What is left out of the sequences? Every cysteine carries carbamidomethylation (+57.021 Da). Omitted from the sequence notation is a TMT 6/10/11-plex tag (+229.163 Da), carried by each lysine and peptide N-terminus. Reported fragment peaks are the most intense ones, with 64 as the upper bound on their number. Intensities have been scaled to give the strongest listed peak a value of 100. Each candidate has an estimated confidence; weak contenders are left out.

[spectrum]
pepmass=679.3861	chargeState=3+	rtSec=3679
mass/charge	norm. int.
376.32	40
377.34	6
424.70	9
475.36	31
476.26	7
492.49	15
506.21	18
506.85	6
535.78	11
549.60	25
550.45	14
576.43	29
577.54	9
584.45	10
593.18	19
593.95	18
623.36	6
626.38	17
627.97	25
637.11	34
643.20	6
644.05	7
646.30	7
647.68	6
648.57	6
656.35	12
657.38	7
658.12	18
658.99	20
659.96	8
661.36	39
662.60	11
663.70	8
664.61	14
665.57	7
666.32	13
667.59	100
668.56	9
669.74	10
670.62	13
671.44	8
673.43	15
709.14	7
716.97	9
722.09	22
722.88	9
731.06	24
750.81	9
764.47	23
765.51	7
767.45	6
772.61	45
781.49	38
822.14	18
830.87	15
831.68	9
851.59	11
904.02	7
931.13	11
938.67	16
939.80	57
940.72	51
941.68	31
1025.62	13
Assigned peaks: y1 376.32 | y2 475.36 | y3 576.43 | y5 764.47 | y6 851.59 | y7 938.67 | y8 1025.62 | b8++ 637.11 | b10++ 731.06 | b11++ 781.49 | b7-H2O++ 584.45 | b8-H2O++ 627.97 | b10-H2O++ 722.09 | b11-H2O++ 772.61 | b12-H2O++ 822.14 | y1 13C 377.34 | y2 13C 476.26 | y3 13C 577.54 | y5 13C 765.51
Ranking:
* KSSSYSSSSTTVK [high, 99%]
Chemical formula: C79[13C]12H153N18[15N]3O30 | Calculated mass: 2035.1406 Da | Precursor error: -2.0 ppm | Explained intensity: 36% | Cleavages seen: 7 of 12 | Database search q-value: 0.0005 | Source protein: Proteinase-activated receptor 2 (F2RL1, P55085) | Residues: 382-394 | Protein's organism: Homo sapiens | Stretches of unproven order: K1-Y5, S9-T10

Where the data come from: Sampled organism(s): Homo sapiens. Digestion was done with trypsin. Acquired on Orbitrap Fusion with CID. Fragment tolerance: 0.5 m/z.